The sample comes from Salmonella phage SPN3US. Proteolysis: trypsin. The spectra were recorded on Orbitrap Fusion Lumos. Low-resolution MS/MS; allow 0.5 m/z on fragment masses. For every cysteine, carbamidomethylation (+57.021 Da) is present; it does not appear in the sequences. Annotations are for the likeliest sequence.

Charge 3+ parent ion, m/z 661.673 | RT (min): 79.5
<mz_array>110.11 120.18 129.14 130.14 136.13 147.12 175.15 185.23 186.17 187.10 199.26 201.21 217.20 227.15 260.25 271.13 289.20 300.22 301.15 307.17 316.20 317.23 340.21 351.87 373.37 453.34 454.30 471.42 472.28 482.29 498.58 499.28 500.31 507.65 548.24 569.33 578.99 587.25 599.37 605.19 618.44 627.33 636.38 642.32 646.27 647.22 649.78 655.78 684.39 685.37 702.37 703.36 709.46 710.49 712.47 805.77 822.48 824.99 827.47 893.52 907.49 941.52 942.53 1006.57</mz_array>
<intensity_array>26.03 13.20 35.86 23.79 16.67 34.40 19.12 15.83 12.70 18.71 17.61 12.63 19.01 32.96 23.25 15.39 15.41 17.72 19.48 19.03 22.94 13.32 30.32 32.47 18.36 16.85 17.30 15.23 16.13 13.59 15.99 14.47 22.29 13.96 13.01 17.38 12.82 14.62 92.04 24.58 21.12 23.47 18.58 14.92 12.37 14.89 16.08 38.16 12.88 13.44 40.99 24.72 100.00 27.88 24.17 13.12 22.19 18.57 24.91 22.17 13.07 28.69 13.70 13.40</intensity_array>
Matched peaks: 147.12 is y1 +K, 260.25 is y2 +L, 373.37 is y3 +L, 187.10 is y3²⁺, 599.37 is y5 +PE, 300.22 is y5²⁺, 712.47 is y6 +L, 827.47 is y7 +D, 941.52 is y8 +N, 471.42 is y8²⁺, 642.32 is y11²⁺ +KDV, 824.99 is y14²⁺ +DHI, 587.25 is b4, 472.28 is b7²⁺ +IKD, 578.99 is b9²⁺ +VN, 636.38 is b10²⁺ +D, 129.14 is y1-H2O, 627.33 is b10-H2O²⁺, 307.17 is a2, 655.78 is precursor-H2O³⁺, 110.11 is imm. H, 136.13 is imm. Y, 942.53 is y8 iso1
Suggested sequence: [Acetyl]-EYDHIKDVNDLPELLK, moderate
Neutral mass: 1981.997 Da